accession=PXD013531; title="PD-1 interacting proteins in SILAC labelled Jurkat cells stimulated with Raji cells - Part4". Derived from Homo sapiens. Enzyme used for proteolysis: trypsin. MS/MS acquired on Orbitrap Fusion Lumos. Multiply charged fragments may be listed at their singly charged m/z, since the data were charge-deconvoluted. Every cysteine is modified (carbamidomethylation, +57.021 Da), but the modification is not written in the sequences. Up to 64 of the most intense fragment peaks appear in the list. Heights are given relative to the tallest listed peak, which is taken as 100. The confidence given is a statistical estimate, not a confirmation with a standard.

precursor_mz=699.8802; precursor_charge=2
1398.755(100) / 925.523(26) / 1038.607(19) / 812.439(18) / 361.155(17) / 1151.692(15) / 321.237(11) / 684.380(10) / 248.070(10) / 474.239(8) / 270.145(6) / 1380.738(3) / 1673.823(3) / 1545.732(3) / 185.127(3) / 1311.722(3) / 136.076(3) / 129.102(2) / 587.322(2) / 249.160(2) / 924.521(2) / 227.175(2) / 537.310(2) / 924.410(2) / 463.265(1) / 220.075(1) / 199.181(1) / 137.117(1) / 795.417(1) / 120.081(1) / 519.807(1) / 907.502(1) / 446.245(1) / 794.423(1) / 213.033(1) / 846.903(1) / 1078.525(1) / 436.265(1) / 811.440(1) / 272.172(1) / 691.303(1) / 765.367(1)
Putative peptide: SCLLLQFTDK[+8.0142]R[+10.0083]
Probability: 99%
Formula: C48[13C]12H101N11[15N]6O18S | Mass error: +0.2 ppm | Matched intensity: 88% | Bond coverage: 10 of 10
Peak assignments: 120.08 [imm(F)], 185.13 [y1], 199.18 [internal-LL-CO], 220.08 [a2], 227.18 [internal-LL], 248.07 [b2], 321.24 [y2], 361.16 [b3], 436.27 [y3], 446.25 [a4], 463.27 [y7²⁺], 474.24 [b4], 519.81 [y8²⁺], 537.31 [y4], 587.32 [b5], 684.38 [y5], 794.42 [y6-H2O], 795.42 [y6-NH3], 812.44 [y6], 925.52 [y7], 1038.61 [y8], 1078.53 [b9], 1151.69 [y9], 1311.72 [y10], 1398.76 [precursor]